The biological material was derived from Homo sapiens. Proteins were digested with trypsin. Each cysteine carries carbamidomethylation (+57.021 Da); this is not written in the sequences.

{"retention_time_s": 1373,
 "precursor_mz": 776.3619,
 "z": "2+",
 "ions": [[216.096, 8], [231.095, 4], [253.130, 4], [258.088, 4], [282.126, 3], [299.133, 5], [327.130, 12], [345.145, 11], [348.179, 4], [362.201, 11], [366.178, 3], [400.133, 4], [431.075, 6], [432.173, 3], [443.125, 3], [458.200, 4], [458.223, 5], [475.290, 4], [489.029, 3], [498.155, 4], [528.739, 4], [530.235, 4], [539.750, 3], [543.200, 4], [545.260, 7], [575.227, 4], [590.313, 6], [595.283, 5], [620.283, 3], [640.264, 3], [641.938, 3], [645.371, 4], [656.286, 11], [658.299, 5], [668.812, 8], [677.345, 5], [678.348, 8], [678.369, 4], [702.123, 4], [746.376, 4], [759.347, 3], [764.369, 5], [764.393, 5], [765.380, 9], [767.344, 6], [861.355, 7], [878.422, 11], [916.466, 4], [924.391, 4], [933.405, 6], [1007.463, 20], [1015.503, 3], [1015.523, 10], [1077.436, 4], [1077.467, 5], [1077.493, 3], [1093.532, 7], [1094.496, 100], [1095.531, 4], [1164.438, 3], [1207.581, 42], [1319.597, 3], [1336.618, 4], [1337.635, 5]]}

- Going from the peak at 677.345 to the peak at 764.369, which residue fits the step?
  The gap is 87.024, which matches serine (S), residue mass 87.032.

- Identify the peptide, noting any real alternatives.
  NTEISENSSDLSQK - 99%

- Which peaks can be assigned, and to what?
  y3 +SQK 362.201
y4 +L 475.290
y5 +D 590.313
y6 +S 677.345
y7 +S 764.369
y8 +N 878.422
y9 +E 1007.463
y10 +S 1094.496
y11 +I 1207.581
y12 +E 1336.618
y12^2+ 668.812
b2 +NT 216.096
b3 +E 345.145
b4 +I 458.223
b5 +S 545.260
b10 1077.436
y7-H2O 746.376
y10-NH3 1077.467
y11-H2O^2+ 595.283
y12-NH3 1319.597
b3-H2O 327.130
b6-H2O 656.286
parent-H2O^2+ 767.344
int. TE 231.095